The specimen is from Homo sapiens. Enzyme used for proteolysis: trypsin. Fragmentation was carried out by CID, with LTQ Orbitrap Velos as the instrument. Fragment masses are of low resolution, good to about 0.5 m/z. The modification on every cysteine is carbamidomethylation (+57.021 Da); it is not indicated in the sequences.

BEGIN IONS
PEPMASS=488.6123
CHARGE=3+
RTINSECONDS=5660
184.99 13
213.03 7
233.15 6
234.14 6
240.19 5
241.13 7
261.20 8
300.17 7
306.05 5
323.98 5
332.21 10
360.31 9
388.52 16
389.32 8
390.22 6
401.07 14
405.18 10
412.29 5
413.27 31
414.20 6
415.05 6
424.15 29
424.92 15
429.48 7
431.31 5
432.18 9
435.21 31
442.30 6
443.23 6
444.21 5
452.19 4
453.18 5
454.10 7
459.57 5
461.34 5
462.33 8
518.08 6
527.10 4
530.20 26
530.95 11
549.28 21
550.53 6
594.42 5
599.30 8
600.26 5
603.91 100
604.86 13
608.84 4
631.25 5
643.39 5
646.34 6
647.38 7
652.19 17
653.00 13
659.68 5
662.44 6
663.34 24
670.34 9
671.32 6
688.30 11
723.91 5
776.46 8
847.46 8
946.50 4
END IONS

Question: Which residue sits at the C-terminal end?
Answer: Arginine, R.

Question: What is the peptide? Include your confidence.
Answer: CPFIVALNK[+8.0142]IDR[+10.0083]
Confidence: almost certain
Next best: none found

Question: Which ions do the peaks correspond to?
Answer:
ion	m/z
y1	184.99
y2	300.17
y5²⁺	332.21
y6²⁺	388.52
b7²⁺	401.07
b3	405.18
y3	413.27
y3 iso1	414.20
y7²⁺	424.15
y11³⁺	435.21
y9²⁺	530.20
y4	549.28
b5-H2O	599.30
y10²⁺	603.91
y5-NH3	646.34
y11²⁺	652.19
y5	663.34
b6-H2O	670.34
b6	688.30
y6	776.46
y7	847.46
y8	946.50

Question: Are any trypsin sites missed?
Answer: None were missed.

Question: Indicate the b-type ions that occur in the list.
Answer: b3, b6 and b7.

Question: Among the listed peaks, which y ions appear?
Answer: y1, y2, y3, y4, y5, y6, y7, y8, y9, y10 and y11.

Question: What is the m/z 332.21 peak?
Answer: It is y5²⁺ at m/z 332.21: the last 5 residues (NKIDR), charge 2+.